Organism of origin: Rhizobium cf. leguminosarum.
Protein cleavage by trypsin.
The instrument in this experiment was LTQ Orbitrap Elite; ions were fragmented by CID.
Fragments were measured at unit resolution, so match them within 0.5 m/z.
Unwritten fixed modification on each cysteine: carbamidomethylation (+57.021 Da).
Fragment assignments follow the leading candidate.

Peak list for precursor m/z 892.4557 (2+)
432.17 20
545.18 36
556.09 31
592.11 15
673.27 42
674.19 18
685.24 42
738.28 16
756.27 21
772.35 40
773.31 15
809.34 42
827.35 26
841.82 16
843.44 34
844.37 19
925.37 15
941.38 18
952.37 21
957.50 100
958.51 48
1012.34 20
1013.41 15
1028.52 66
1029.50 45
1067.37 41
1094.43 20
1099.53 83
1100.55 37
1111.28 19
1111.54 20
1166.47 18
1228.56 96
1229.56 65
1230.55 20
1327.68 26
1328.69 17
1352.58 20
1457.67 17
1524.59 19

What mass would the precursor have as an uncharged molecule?
A neutral mass of 1782.897 Da follows from (m/z − 1.00728) × 2.

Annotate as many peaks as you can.
- y4, 432.17
- y5, 545.18
- b5, 556.09
- y6, 673.27
- y6 13C, 674.19
- b6, 685.24
- b7-H2O, 738.28
- b7, 756.27
- y7, 772.35
- y7 13C, 773.31
- b8-H2O, 809.34
- b8, 827.35
- y16(2+), 841.82
- y8, 843.44
- y8 13C, 844.37
- b9, 941.38
- y9, 957.50
- y9 13C, 958.51
- b10, 1012.34
- b10 13C, 1013.41
- y10, 1028.52
- y10 13C, 1029.50
- b11-NH3, 1094.43
- y11, 1099.53
- y11 13C, 1100.55
- b11, 1111.54
- y12, 1228.56
- y12 13C, 1229.56
- y13, 1327.68
- y13 13C, 1328.69
- b13, 1352.58
- b15, 1524.59

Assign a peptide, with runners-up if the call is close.
TPEEVEAANAVQLGDLK (99%)

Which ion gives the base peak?
m/z 957.50 is y9: the last 9 residues (NAVQLGDLK), charge 1+.

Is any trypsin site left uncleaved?
There are none.

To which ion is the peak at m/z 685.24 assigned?
The peak at m/z 685.24 is the ion b6, which here means the first 6 residues (TPEEVE), charge 1+.

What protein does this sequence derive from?
Ubiquinol-cytochrome c reductase iron-sulfur subunit (petA, A0A179BSD2, Rhizobium leguminosarum), residues 83 to 99.